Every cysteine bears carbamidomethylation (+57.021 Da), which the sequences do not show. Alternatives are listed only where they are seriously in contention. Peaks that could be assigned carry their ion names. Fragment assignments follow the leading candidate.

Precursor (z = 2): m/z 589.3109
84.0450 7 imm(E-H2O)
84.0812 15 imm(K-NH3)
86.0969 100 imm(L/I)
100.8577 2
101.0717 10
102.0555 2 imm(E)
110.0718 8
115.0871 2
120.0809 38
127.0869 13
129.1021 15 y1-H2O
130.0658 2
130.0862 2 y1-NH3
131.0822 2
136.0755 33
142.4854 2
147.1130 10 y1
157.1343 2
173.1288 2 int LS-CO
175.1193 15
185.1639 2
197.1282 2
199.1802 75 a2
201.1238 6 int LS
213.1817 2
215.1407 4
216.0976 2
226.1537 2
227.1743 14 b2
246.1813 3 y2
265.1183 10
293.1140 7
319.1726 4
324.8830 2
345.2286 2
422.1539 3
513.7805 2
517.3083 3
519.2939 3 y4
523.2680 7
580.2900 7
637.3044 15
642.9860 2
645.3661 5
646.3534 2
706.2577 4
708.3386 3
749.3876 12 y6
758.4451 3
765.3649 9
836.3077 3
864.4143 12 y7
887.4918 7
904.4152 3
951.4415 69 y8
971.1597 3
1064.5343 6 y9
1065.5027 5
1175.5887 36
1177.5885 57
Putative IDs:
- LLSDTECLVK 99%
Calculated monoisotopic mass: 1176.6060 Da | Intensity explained: 50% | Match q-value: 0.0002 | Source protein: Phosphoribosylaminoimidazole-succinocarboxamide synthase (purC, Q9I4W0) | Protein positions: 73-82 | Neutral mass: 1176.607 Da

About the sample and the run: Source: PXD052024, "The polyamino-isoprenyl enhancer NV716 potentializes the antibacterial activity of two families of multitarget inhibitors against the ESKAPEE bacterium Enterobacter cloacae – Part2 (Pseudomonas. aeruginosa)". Species of origin: Pseudomonas aeruginosa BWHPSA046. Experimental condition: strain: PAO1; material: total cell lysate; extract: streptavidin enrichment of desthiobiotin-clicked proteins. Peptides were produced with trypsin as the protease. The peptides were measured on Q Exactive Plus. Note that fragments of known charge are reported as if singly charged.